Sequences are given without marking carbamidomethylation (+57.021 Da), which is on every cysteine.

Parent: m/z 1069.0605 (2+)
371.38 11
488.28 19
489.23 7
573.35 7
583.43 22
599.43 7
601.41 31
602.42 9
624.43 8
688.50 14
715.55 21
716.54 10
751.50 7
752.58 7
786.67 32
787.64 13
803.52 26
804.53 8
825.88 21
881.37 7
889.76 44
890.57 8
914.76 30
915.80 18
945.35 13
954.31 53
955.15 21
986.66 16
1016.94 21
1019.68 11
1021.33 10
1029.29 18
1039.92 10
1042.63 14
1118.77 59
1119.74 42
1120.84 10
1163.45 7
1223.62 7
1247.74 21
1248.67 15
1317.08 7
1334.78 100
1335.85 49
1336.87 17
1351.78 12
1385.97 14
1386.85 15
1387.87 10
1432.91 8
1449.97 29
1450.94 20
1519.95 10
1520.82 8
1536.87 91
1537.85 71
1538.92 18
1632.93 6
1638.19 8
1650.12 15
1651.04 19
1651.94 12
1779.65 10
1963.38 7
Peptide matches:
1. TEEKISDSEGFKANLSLLR, 0.99
Formula: C92H153N25O33
Theoretical neutral mass: 2136.1063 Da
Intensity explained: 76%
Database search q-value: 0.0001
Protein match: Splicing factor, proline- and glutamine-rich (Sfpq, Q8VIJ6)
Residues: 260-278
Organism: Mus musculus
Precursor neutral mass: 2136.106 Da
Order not fixed by the main ion series: T1-E2, G10-F11, N14-L18
Peak annotations: 1334.78 -> y12, 1536.87 -> y14, 1537.85 -> y14 iso1, 1118.77 -> y10, 954.31 -> y17++, 1335.85 -> y12 iso1, 889.76 -> y16++, 1119.74 -> y10 iso1, 786.67 -> y7, 601.41 -> b5 or y5, 914.76 -> y8, 1449.97 -> y13, 803.52 -> b7, 583.43 -> b5-H2O, 715.55 -> y6, 1247.74 -> y11, 825.88 -> y15++ or b15++, 1450.94 -> y13 iso1, 488.28 -> b4 or y4, 1651.04 -> y15 iso1, 915.80 -> y8 iso1, 1248.67 -> y11 iso1, 1650.12 -> y15, 688.50 -> b6, 787.64 -> y7 iso1, 945.35 -> y17-H2O++, 1351.78 -> b12, 1019.68 -> b9, 716.54 -> y6 iso1, 1519.95 -> y14-NH3 or b14-NH3, 804.53 -> b7 iso1, 624.43 -> y11++, 1432.91 -> y13-NH3, 1223.62 -> b11, 573.35 -> a5, 1963.38 -> b18

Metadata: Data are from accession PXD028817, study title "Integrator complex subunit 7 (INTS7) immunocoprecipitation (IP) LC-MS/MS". Sample origin: Mus musculus. The sample: strain: C57BL/6; material: bone marrow mesenchymal stem cells; treatment: anti-INTS7 immunoprecipitation; medium: mouse BM-MSC complete medium; extract: anti-INTS7 immunoprecipitate, in-gel digest. Proteolytic enzyme: trypsin. Measured on LTQ Orbitrap Velos. Fragment masses are of low resolution, good to about 0.5 m/z.